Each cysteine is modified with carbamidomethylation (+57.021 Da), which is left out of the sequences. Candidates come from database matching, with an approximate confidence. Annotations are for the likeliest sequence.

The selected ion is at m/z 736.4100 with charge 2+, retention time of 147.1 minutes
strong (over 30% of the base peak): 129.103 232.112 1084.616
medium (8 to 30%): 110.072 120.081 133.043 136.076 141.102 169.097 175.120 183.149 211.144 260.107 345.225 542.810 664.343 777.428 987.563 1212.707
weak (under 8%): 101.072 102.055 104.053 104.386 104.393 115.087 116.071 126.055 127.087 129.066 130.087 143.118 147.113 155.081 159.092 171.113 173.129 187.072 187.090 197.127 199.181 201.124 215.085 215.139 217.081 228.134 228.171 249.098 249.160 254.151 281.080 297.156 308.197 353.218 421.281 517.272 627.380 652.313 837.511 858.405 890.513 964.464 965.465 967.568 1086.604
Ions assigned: 175.12 is y(1) +R | 345.23 is y(3) +VA | 517.27 is y(5) +GD | 664.34 is y(6) +F | 777.43 is y(7) +I | 890.51 is y(8) +I | 987.56 is y(9) +P | 1084.62 is y(10) +P | 542.81 is y(10)++ | 1212.71 is y(11) +K | 260.11 is b(2) +CV | 133.04 is a(1) | 232.11 is a(2) | 143.12 is internal VA-CO | 171.11 is internal VA | 183.15 is internal PI-CO | 211.14 is internal PI | 228.17 is internal VK | 308.20 is internal PPI | 421.28 is internal PPII | 120.08 is immonium F
Peptide call: CVKPPIIFGDVAR
Certainty: 0.99
Could also be: nothing close
Modifications: only the fixed ones; Calculated monoisotopic mass: 1470.8017 Da; Explained intensity: 55%; From protein: 5-methyltetrahydropteroyltriglutamate--homocysteine methyltransferase (metE, Q7WKM7); Taxon: Bordetella bronchiseptica; Observed mass: 1470.805 Da; Stretches of unproven order: C1-V2, G9-D10, V11-A12

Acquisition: Sample source (organism): Bordetella bronchiseptica. Experimental condition: material: cells; medium: Stainer-Scholte medium. The proteins had been digested by trypsin. The instrument was Q Exactive.